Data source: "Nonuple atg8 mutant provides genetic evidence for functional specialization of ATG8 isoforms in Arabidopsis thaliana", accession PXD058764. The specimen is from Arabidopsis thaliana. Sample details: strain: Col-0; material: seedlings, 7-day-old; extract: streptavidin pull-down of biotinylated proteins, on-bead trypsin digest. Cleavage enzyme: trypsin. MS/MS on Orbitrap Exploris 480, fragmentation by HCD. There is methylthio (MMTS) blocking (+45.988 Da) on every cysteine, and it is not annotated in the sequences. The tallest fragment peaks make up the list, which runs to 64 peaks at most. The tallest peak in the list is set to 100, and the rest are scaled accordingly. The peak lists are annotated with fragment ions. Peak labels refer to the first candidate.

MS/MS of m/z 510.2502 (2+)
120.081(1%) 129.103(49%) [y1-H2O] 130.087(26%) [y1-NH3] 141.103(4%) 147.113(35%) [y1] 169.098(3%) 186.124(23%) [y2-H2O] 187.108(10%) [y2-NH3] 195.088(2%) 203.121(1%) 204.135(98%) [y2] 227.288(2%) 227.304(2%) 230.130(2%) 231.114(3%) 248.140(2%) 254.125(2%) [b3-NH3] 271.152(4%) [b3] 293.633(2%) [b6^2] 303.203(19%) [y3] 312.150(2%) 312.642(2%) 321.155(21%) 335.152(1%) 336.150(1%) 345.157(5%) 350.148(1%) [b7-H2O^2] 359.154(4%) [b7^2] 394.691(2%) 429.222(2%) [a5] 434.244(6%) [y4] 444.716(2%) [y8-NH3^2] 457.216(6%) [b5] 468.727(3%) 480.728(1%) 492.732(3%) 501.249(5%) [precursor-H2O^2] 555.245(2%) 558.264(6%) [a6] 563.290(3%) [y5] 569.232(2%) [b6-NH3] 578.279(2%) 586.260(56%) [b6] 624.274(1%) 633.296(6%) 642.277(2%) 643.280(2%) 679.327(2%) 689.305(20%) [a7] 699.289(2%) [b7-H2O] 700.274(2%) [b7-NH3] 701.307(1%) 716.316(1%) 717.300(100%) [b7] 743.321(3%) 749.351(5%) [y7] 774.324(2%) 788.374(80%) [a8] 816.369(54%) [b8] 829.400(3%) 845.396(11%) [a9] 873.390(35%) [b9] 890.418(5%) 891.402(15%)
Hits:
- GGRGEEMVGK, 99%
Monoisotopic mass: 1018.4866 Da
Precursor mass error: -0.7 ppm
Bond coverage: 6 of 9
Observed mass: 1018.486 Da
Residues whose order the peaks leave open: G1-R3, G4-E5